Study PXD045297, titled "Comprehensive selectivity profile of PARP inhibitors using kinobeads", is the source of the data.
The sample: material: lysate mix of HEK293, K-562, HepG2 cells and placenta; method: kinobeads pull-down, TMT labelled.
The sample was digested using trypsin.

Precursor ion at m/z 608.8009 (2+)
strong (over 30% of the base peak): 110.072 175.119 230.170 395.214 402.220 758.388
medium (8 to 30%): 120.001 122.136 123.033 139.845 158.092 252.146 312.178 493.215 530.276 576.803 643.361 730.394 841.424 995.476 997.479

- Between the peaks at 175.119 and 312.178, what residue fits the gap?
  With a residue mass of 137.059, histidine (H) matches the gap of 137.059.

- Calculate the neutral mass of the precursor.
  Applying (m/z − 1.00728) × 2 yields 1215.587 Da.

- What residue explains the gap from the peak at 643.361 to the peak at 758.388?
  The peaks are 115.027 apart, matching aspartate (D) with residue mass 115.027.

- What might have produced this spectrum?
  [+229.1629]-GDQIDM[+15.9949]HR
Confidence in the match: almost certain
Not ruled out: none in contention

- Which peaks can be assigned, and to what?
  imm(H) (110.072), y(1)-17 (158.092), y(1) (175.119), whole tag (230.170), y(2) (312.178), y(3)-64 (395.214), b(2) (402.220), b(3) (530.276), p-64^2+ (576.803), b(4) (643.361), a(5) (730.394), b(5) (758.388), b(6)-64 (841.424)

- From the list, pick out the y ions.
  y1 and y2.

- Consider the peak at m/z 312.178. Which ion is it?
  That's y(2) at m/z 312.178, in other words the last 2 residues (HR), charge 1+.

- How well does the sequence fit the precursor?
  From the calculated m/z, 608.8007, an error of +0.3 ppm follows.